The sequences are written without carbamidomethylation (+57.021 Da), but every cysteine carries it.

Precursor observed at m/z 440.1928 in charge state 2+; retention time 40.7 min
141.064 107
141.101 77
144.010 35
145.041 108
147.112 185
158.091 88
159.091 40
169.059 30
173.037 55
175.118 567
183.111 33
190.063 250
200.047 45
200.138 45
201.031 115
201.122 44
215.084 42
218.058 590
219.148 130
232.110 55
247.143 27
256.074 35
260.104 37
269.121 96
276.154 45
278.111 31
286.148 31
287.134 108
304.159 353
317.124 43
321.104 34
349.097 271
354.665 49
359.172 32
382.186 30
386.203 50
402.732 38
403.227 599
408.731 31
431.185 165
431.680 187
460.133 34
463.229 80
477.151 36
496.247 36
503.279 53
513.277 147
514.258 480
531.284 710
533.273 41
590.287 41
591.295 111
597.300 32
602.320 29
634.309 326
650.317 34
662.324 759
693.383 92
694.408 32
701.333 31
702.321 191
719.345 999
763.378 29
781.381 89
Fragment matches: 158.09 -> y(1)-17 | 175.12 -> y(1) | 190.06 -> a(2) | 200.05 -> b(2)-18 | 218.06 -> b(2) | 232.11 -> MQ-28 internal | 260.10 -> MQ internal | 286.15 -> y(2)-18 | 287.13 -> y(2)-17 | 304.16 -> y(2) | 317.12 -> GMQ internal | 321.10 -> a(3) | 349.10 -> b(3) | 359.17 -> MQV internal | 386.20 -> y(3)-17 | 403.23 -> y(3) | 431.19 -> prec-18(2+) | 431.68 -> prec-17(2+) | 460.13 -> b(4)-17 | 477.15 -> b(4) | 513.28 -> y(4)-18 | 514.26 -> y(4)-17 | 531.28 -> y(4) | 662.32 -> y(5) | 701.33 -> y(6)-18 | 702.32 -> y(6)-17 | 719.35 -> y(6)
Sequence: CGMQVER, firm
Mods: only the fixed ones
Molecular formula: C33H58N12O12S2
Calculated monoisotopic mass: 878.3739 Da
Precursor mass error: -3.2 ppm
Share of listed intensity explained: 74%
Bonds covered: 6 of 6
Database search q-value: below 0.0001

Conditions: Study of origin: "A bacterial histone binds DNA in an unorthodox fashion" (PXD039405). Recorded for this sample: organism: Bdellovibrio bacteriovorus; material: cells; extract: whole cell extract; method: Q Exactive, HCD, 120 min gradient. Proteins were proteolysed with trypsin. Fragmentation: HCD.